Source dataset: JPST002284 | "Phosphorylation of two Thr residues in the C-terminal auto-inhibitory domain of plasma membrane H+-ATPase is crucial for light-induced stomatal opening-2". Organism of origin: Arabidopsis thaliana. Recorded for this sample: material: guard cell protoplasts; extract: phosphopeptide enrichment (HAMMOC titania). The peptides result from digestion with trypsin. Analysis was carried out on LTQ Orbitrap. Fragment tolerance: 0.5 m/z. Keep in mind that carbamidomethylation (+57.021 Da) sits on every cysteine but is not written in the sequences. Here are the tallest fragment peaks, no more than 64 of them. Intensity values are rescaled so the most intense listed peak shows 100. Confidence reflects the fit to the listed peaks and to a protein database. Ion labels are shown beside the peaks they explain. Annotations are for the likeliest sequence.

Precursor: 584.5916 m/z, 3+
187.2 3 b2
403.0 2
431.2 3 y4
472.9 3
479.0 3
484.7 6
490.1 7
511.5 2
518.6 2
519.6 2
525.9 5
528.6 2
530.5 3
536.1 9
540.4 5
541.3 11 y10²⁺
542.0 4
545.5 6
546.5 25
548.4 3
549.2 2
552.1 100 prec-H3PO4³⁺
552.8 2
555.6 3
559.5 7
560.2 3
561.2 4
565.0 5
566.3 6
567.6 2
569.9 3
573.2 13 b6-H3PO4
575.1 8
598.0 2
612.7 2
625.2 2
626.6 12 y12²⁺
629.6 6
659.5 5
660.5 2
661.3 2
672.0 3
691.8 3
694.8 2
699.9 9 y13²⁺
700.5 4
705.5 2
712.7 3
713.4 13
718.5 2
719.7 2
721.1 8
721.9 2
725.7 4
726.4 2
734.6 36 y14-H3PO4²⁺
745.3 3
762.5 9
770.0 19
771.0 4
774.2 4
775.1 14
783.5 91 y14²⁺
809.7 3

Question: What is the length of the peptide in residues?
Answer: Length: 16 residues.

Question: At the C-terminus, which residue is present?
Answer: It is arginine (R).

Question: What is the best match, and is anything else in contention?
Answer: SVS[Phospho]FGIHGNNNNNAAR, probability 0.98

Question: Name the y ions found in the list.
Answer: y4, y10, y12, y13 and y14.

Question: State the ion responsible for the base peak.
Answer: That peak, m/z 552.1, is prec-H3PO4³⁺: the whole peptide after loss of phosphoric acid.

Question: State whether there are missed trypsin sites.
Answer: No missed cleavages.

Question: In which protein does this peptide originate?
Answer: Zinc finger CCCH domain-containing protein 47 (At3g55980, Q93ZS9), residues 515 to 530; the same sequence is also encoded elsewhere (other genes: 4).